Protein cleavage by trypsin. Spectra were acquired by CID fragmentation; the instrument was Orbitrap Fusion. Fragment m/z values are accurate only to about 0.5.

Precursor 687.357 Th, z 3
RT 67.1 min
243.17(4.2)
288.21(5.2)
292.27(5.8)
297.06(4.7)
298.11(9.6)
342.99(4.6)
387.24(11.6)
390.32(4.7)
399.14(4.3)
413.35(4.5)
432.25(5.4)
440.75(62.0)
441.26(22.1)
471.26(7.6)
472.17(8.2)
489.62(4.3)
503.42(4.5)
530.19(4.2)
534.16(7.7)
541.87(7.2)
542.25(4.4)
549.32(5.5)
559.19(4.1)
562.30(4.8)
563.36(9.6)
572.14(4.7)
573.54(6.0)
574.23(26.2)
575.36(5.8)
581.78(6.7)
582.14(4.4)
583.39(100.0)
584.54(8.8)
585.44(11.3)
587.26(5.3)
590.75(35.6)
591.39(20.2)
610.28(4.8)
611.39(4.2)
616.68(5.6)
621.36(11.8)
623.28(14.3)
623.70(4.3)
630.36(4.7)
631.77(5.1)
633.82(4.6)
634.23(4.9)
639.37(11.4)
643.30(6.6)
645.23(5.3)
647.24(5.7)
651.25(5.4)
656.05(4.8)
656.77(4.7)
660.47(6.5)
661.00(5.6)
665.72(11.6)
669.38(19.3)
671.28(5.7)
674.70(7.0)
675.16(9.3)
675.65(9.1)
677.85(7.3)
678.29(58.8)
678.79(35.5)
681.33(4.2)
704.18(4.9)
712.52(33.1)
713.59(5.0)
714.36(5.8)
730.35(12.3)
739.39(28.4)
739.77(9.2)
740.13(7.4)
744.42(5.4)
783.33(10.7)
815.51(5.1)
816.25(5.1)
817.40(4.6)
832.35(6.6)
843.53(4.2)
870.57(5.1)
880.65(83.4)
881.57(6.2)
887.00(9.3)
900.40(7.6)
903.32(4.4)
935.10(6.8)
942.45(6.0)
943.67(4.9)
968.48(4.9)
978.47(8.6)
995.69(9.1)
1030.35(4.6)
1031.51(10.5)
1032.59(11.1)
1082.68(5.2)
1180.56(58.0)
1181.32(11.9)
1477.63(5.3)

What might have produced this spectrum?
LLHPASETESDPAEPVVLR
Match probability: 99%

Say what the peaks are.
{"288.21": "y2", "387.24": "y3", "440.75": "y8++", "541.87": "y10++", "583.39": "y5", "584.54": "y5 13C", "590.75": "b11++", "639.37": "b12++", "665.72": "b13-H2O++", "675.16": "b13++", "712.52": "y6", "713.59": "y6 13C", "730.35": "b7-H2O or b14-H2O++", "739.39": "b14++", "783.33": "y7", "880.65": "y8", "881.57": "y8 13C", "887.00": "b17++", "978.47": "b9", "995.69": "y9", "1082.68": "y10", "1180.56": "b11", "1477.63": "b14"}

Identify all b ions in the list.
b9, b11, b12, b13, b14 and b17.

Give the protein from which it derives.
Uncharacterized protein (AB1Y20_012226, A0AB34INH2), residues 164 to 182.

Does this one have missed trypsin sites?
It has none.

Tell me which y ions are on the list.
y2, y3, y5, y6, y7, y8, y9 and y10.